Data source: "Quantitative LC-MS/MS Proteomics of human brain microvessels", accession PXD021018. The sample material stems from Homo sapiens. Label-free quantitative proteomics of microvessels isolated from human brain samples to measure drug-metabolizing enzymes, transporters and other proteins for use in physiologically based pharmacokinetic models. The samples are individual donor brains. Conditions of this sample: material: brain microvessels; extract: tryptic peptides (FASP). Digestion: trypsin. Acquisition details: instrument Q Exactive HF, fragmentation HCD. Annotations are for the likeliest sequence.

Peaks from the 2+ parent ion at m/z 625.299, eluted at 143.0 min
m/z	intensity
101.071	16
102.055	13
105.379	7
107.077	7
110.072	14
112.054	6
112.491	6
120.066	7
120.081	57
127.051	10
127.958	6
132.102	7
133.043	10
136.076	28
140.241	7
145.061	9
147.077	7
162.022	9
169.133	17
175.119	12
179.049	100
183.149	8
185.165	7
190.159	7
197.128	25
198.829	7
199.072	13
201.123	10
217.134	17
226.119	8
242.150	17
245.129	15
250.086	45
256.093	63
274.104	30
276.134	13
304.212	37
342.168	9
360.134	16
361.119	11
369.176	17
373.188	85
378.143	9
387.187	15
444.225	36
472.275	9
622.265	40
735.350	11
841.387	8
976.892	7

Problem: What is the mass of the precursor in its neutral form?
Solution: 1248.583 Da, obtained as 2 × (m/z − 1.00728).

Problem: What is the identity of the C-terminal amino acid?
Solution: C (cysteine).

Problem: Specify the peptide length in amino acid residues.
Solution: It contains 11 residues.

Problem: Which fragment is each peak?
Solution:
  179.049 y(1)
  373.188 internal PFQ
  256.093 b(3)-H2O
  120.081 imm(F)
  250.086 y(2)
  622.265 y(5)
  444.225 internal PFQA
  274.104 b(3)
  242.150 internal LQ
  369.176 b(4)-H2O
  217.134 internal PF-CO
  360.134 y(3)-H2O
  101.071 imm(Q)
  245.129 internal PF
  387.187 b(4)
  102.055 imm(E)
  276.134 internal FQ
  361.119 y(3)-NH3
  735.350 y(6)
  127.051 b(2)-H2O
  133.043 imm(C(cam))
  378.143 y(3)
  145.061 b(2)

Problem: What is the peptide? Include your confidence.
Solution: {"GSELQLPFQAC[Carbamidomethyl]": "high"}